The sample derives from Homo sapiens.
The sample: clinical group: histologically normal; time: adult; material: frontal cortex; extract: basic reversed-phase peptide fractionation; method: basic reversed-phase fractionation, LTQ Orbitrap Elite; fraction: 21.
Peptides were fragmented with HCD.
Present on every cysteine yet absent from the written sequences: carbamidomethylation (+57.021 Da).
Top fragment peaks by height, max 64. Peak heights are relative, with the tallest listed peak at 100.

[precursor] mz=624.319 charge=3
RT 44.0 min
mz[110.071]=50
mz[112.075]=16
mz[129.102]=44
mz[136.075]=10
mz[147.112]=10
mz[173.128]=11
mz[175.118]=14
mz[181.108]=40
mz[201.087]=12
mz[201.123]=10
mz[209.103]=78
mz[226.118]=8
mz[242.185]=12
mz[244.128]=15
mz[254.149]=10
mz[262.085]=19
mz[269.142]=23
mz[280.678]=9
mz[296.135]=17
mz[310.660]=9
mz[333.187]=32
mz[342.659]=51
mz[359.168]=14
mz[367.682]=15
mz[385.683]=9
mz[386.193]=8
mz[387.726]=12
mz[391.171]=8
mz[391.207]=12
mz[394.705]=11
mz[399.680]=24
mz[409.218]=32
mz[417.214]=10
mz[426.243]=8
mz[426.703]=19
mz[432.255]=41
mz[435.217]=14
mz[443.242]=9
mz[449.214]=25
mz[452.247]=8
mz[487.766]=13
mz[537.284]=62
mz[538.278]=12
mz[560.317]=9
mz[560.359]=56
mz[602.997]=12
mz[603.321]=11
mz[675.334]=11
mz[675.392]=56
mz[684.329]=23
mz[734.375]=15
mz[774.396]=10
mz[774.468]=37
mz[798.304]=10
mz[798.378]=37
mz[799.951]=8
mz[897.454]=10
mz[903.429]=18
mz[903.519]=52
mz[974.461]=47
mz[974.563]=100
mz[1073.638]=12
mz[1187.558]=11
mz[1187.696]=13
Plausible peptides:
1) HASIQM[Oxidation]NVAEVDKVTGR, near certain
Molecular formula: C77H131N25O27S | Share of listed intensity explained: 40% | Protein: Small ribosomal subunit protein eS21 (RPS21, P63220) | Location: 29-45 | Measured neutral mass: 1869.935 Da
Labelled peaks:
mz[110.071]=50 imm H
mz[112.075]=16 ?
mz[129.102]=44 ?
mz[136.075]=10 ?
mz[147.112]=10 ?
mz[173.128]=11 int. SI-CO
mz[175.118]=14 y1
mz[181.108]=40 a2
mz[201.087]=12 int. AE
mz[201.123]=10 int. SI
mz[209.103]=78 b2
mz[226.118]=8 ?
mz[242.185]=12 ?
mz[244.128]=15 int. DK
mz[254.149]=10 ?
mz[262.085]=19 int. M[Oxidation]N
mz[269.142]=23 b5(2+)
mz[280.678]=9 y5(2+)
mz[296.135]=17 b3
mz[310.660]=9 ?
mz[333.187]=32 y3
mz[342.659]=51 b6(2+)
mz[359.168]=14 ?
mz[367.682]=15 ?
mz[385.683]=9 ?
mz[386.193]=8 ?
mz[387.726]=12 y7(2+)
mz[391.171]=8 b7-NH3(2+)
mz[391.207]=12 b4-H2O
mz[394.705]=11 ?
mz[399.680]=24 b7(2+)
mz[409.218]=32 b4
mz[417.214]=10 ?
mz[426.243]=8 ?
mz[426.703]=19 ?
mz[432.255]=41 y4
mz[435.217]=14 ?
mz[443.242]=9 y8-H2O(2+)
mz[449.214]=25 b8(2+)
mz[452.247]=8 y8(2+)
mz[487.766]=13 y9(2+)
mz[537.284]=62 ?
mz[538.278]=12 ?
mz[560.317]=9 ?
mz[560.359]=56 ?
mz[602.997]=12 ?
mz[603.321]=11 ?
mz[675.334]=11 ?
mz[675.392]=56 ?
mz[684.329]=23 ?
mz[734.375]=15 ?
mz[774.396]=10 ?
mz[774.468]=37 ?
mz[798.304]=10 ?
mz[798.378]=37 ?
mz[799.951]=8 ?
mz[897.454]=10 ?
mz[903.429]=18 ?
mz[903.519]=52 ?
mz[974.461]=47 ?
mz[974.563]=100 ?
mz[1073.638]=12 ?
mz[1187.558]=11 ?
mz[1187.696]=13 ?